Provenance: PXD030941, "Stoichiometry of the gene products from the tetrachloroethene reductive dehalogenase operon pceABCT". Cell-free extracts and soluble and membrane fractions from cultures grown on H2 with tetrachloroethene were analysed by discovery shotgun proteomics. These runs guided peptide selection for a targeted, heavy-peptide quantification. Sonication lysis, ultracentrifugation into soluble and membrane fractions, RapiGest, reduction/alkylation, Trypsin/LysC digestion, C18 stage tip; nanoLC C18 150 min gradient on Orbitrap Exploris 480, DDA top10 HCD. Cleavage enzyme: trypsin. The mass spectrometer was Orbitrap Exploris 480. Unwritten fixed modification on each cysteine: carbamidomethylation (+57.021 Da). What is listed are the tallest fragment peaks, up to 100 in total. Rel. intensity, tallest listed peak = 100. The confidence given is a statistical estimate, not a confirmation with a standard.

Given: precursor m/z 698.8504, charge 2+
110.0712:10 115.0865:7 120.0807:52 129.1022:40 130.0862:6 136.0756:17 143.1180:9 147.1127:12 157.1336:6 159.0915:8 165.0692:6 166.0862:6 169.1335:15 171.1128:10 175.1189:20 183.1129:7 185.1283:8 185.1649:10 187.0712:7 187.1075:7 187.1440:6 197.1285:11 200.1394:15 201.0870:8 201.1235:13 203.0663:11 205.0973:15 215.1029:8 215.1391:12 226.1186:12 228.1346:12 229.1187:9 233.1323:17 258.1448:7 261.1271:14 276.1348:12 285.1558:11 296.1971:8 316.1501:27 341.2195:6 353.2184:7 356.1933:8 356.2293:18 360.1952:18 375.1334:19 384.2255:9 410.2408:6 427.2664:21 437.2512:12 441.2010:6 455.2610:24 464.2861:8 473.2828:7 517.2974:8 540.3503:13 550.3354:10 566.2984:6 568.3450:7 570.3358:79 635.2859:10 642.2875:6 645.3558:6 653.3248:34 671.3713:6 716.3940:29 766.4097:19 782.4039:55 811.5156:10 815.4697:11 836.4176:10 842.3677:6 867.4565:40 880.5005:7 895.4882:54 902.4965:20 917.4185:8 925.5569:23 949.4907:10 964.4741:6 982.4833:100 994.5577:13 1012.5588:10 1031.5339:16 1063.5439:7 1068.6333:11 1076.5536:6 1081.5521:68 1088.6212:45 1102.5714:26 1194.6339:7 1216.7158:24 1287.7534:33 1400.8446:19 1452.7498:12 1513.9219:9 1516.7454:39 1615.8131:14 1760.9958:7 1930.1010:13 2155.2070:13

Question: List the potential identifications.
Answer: SDIVDTISEYVR
Confidence in the match: 0.99
Lower-ranked matches: none close

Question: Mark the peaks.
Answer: {"175.12": "y(1)", "437.25": "y(3)", "566.30": "y(4)", "653.32": "y(5)", "766.41": "y(6)", "867.46": "y(7)", "982.48": "y(8)", "1081.55": "y(9)", "1194.63": "y(10)", "203.07": "b(2)", "316.15": "b(3)", "964.47": "y(8)-H2O", "1063.54": "y(9)-H2O", "136.08": "imm. Y"}
Probable second peptide in the scan: M(+15.99)LVM(+15.99)QPQGLMDIIAKYNIKPGAVAR, 4+, precursor 698.13. Ions: b(2) 261.13, b(3) 360.20, y(5) 473.28, y(6) 570.34, b(5) 635.29, y(8) 811.52, b(8) 917.42, y(9) 925.56, y(10) 1088.62, y(11) 1216.72, y(12) 1287.75, y(13) 1400.84, y(14) 1513.92, y(18) 1930.10, y(20) 2155.21